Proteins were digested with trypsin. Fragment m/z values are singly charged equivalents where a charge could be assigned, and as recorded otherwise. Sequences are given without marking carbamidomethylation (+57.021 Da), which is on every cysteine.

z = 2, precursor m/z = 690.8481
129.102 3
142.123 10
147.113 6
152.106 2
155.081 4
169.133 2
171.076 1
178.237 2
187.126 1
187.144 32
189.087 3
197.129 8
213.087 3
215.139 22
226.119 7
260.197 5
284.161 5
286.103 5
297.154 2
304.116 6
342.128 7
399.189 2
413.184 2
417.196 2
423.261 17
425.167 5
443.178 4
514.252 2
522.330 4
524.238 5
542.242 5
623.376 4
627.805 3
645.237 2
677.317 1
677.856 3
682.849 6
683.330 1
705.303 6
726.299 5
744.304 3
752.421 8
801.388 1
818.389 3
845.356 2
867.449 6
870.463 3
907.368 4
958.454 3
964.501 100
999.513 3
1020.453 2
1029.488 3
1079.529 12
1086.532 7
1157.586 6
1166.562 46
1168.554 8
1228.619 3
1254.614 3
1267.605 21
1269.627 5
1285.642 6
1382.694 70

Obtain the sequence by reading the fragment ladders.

For precursor m/z 690.8481 and charge 2+: neutral mass 1379.682 Da.

y ladder from the C-terminus, baseline water + proton = 19.018:
y1 147.113: +128.095 = K
y2 260.197: +113.084 = L/I
y3 423.261: +163.064 = Y
y4 522.330: +99.069 = V
y5 623.376: +101.046 = T
y6 752.421: +129.045 = E
y7 867.449: +115.028 = D
y8 964.501: +97.052 = P
y9 1079.529: +115.028 = D
y10 1166.562: +87.033 = S
y11 1267.605: +101.043 = T
Last y -> MH+ (whole peptide): 113.08 = L/I

b series, N-terminal end first, starting from the mass of a proton (1.007):
b2 215.139: +214.132 = perhaps L/I + T (order unknown)
b4 417.196: +202.057 = perhaps D + S (order unknown)
b5 514.252: +97.056 = P

Peptide match ITSDPDETVYLK; calc. mass 1379.682 Da. The steps do not tell L from I, so the letters chosen there are not shown by the ladders.

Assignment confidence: 99%
Peak labels:
129.102	y1-H2O
147.113	y1
171.076	int TS-H2O
187.144	a2
189.087	int TS
197.129	b2-H2O
213.087	int DP
215.139	b2
260.197	y2
284.161	b3-H2O
286.103	int TSD-H2O
304.116	int TSD
342.128	int PDE
399.189	b4-H2O
417.196	b4
423.261	y3
443.178	int PDET
514.252	b5
522.330	y4
623.376	y5
752.421	y6
867.449	y7
964.501	y8
1079.529	y9
1166.562	y10
1267.605	y11